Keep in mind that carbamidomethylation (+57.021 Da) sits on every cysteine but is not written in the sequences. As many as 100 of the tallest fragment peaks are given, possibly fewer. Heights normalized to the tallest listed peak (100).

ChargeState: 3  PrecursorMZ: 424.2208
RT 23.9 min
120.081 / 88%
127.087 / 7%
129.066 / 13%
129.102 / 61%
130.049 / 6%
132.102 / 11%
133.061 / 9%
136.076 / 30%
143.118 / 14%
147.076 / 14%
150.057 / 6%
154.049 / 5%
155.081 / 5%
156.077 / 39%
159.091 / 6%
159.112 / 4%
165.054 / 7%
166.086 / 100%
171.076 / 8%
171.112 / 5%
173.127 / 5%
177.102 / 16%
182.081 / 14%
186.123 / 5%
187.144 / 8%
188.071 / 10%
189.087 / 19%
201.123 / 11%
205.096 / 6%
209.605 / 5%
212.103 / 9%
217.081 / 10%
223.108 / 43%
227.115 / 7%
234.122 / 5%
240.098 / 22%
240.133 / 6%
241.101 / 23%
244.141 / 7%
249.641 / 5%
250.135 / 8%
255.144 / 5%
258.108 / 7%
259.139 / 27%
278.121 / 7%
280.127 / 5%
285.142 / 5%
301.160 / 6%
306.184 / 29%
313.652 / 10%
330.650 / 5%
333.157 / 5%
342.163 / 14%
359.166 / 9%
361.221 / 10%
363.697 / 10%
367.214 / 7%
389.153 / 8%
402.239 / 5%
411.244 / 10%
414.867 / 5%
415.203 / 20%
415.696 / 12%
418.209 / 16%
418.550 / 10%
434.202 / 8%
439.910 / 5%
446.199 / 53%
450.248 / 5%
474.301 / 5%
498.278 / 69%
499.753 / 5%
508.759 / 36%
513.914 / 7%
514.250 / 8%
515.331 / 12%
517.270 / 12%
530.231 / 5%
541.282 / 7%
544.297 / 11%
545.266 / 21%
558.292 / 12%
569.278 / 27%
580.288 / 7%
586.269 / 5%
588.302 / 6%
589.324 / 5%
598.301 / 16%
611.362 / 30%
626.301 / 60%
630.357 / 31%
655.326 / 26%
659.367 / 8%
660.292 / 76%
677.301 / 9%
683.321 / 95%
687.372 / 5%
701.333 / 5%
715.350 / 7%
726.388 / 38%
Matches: {"SRDSVDLSRVH": "99%"}
PTMs: none | Elemental formula: C51H87N19O19 | Mass error: -1.6 ppm | Explained intensity: 29% | Cleavages seen: 9 of 10 | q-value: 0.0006 | Termini: one end was not made by the enzyme | Order not shown by the fragments: S1-R2
Annotation: 156.077 -> y1 | 227.115 -> b2-NH3 | 244.141 -> b2 | 249.641 -> y4^2 | 255.144 -> y2 | 306.184 -> y5^2 | 330.650 -> b6^2 | 359.166 -> b3 | 363.697 -> y6^2 | 411.244 -> y3 | 418.550 -> prec-NH3^3 | 446.199 -> b4 | 498.278 -> y4 | 499.753 -> b9-H2O^2 | 508.759 -> b9^2 | 517.270 -> a5 | 545.266 -> b5 | 558.292 -> b10^2 | 611.362 -> y5 | 660.292 -> b6 | 726.388 -> y6

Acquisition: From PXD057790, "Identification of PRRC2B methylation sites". Biological source: Homo sapiens. The sample: strain: HEK 293T; extract: chymotrypsin digest. The enzyme used for digestion was chymotrypsin. How were the spectra acquired? On Q Exactive, using HCD.